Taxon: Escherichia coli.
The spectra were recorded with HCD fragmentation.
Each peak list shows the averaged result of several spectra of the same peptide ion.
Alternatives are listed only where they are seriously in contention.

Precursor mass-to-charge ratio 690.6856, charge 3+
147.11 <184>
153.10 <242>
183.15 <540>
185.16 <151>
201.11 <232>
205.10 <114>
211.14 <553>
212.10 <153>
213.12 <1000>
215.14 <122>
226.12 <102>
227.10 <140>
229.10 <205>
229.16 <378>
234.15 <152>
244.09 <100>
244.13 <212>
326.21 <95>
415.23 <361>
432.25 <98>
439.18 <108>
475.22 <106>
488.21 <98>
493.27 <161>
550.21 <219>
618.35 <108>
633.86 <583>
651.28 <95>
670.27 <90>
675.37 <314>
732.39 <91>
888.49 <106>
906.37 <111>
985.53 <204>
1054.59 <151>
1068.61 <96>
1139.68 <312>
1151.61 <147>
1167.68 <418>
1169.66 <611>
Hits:
1) LGPEEITAD(mmts)IPNVGEAALSK (0.90)
Calculated monoisotopic mass: 2069.0351 Da | Matched intensity: 15% | Bond coverage: 5 of 19 | Protein: DNA-directed RNA polymerase subunit beta (rpoB, P0A8V2) | Residues: 845-864 | Organism: Escherichia coli
Fragment annotation:
147.11 <184> = y1
153.10 <242> = b2-H2O
183.15 <540> = ?
185.16 <151> = ?
201.11 <232> = ?
205.10 <114> = ?
211.14 <553> = ?
212.10 <153> = ?
213.12 <1000> = ?
215.14 <122> = ?
226.12 <102> = ?
227.10 <140> = ?
229.10 <205> = ?
229.16 <378> = ?
234.15 <152> = y2
244.09 <100> = ?
244.13 <212> = ?
326.21 <95> = ?
415.23 <361> = ?
432.25 <98> = ?
439.18 <108> = ?
475.22 <106> = ?
488.21 <98> = ?
493.27 <161> = y10 2+
550.21 <219> = ?
618.35 <108> = y6
633.86 <583> = ?
651.28 <95> = ?
670.27 <90> = ?
675.37 <314> = y7
732.39 <91> = ?
888.49 <106> = ?
906.37 <111> = ?
985.53 <204> = y10
1054.59 <151> = ?
1068.61 <96> = ?
1139.68 <312> = ?
1151.61 <147> = ?
1167.68 <418> = ?
1169.66 <611> = ?